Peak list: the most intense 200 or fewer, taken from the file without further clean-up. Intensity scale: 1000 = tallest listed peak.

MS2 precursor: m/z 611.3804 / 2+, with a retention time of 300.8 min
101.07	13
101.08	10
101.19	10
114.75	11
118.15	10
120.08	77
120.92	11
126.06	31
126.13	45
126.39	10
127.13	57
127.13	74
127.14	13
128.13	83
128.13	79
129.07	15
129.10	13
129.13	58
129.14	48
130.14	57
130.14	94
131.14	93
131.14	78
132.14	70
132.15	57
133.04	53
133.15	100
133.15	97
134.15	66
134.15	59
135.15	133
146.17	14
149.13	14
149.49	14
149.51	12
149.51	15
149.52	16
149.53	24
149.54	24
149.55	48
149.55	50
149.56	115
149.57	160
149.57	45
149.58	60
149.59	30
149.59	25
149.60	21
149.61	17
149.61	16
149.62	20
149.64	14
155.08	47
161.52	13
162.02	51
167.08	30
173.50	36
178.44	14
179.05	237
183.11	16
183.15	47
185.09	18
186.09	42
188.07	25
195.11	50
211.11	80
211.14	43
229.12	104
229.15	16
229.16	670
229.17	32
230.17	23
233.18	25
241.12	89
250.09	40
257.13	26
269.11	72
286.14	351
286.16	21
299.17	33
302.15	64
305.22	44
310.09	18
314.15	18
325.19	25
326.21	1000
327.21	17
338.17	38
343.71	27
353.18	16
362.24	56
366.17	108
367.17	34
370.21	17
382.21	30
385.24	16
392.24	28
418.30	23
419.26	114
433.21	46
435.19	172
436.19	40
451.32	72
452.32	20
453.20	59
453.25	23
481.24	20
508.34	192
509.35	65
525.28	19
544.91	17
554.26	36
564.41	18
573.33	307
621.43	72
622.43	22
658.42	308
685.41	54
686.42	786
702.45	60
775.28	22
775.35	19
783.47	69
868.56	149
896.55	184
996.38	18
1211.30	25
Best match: [TMTpro]-GGPGLPLPPL
Reliability: 0.99
Mass error: +0.7 ppm
Bonds covered: 7 of 9
Protein: Splicing factor, arginine/serine-rich 19 (Scaf1, Q5U4C3)
Species: Mus musculus
Precursor neutral mass: 1220.746 Da
Order not fixed by the main ion series: P3-G4, P9-L10
What each peak is:
ion	m/z
y2 +PL	229.16
y3 +P	326.21
b1 +[TMTpro]-G	362.24
b2 +G	419.26
b4 +PG	573.33
b5 +L	686.42
b6 +P	783.47
b7 +L	896.55
y2-H2O	211.14
a5	658.42
a7	868.56
int GP	155.08
int PP	195.11
int GPGL	325.19
intact tag	305.22
reporter ion	126.13
reporter ion	127.13
reporter ion	127.13
reporter ion	127.14
reporter ion	128.13
reporter ion	128.13
reporter ion	129.13
reporter ion	129.14
reporter ion	130.14
reporter ion	130.14
reporter ion	131.14
reporter ion	131.14
reporter ion	132.14
reporter ion	132.15
reporter ion	133.15
reporter ion	133.15
reporter ion	134.15
reporter ion	134.15
reporter ion	135.15
y3+i	327.21

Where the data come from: The sample originates from Mus musculus. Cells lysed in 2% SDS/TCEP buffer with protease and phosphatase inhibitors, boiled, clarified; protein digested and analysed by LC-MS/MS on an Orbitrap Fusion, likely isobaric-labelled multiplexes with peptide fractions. Digest: trypsin. Instrument: Orbitrap Fusion (fragmentation by HCD).